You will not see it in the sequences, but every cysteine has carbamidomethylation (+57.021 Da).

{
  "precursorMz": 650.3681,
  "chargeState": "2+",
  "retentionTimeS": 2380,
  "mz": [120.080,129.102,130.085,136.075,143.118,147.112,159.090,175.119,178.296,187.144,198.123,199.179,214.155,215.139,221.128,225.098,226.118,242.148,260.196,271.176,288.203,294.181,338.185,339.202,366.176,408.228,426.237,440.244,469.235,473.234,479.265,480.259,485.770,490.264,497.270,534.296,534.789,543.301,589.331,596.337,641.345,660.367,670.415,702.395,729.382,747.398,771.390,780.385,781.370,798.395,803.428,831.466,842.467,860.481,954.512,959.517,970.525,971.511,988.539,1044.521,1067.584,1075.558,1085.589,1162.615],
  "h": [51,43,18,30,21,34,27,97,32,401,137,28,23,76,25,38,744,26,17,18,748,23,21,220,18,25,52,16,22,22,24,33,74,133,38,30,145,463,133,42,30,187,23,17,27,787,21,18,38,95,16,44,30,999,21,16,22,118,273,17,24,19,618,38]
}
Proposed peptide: TLPQLSAVSDIR, high
Formula: C56H98N16O19; Theoretical neutral mass: 1298.7194 Da; Explained intensity: 88%; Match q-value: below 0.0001; From protein: D-glutamate cyclase, mitochondrial (Dglucy, Q8BH86); Location: 72-83; Species: Mus musculus
Fragment matches: 175.119 y1 | 187.144 a2 | 198.123 PQ-CO internal | 214.155 QL-CO internal | 215.139 b2 | 226.118 PQ internal | 242.148 QL internal | 271.176 y2-NH3 | 288.203 y2 | 294.181 b3-H2O | 339.202 LPQ internal | 426.237 PQLS internal | 473.234 y4-NH3 | 485.770 y9-H2O²⁺ | 490.264 y4 | 497.270 PQLSA internal | 534.296 y10-H2O²⁺ | 534.789 y10-NH3²⁺ | 543.301 y10²⁺ | 589.331 y5 | 596.337 PQLSAV internal | 660.367 y6 | 729.382 y7-H2O | 747.398 y7 | 842.467 y8-H2O | 860.481 y8 | 970.525 y9-H2O | 971.511 y9-NH3 | 988.539 y9 | 1067.584 y10-H2O | 1085.589 y10

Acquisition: Source organism: Mus musculus. Sample conditions: material: liver; extract: carbamyl-lysine peptide immunoenrichment. The proteins underwent trypsin digestion. For these measurements the instrument was Orbitrap Fusion Lumos and fragmentation was done by HCD.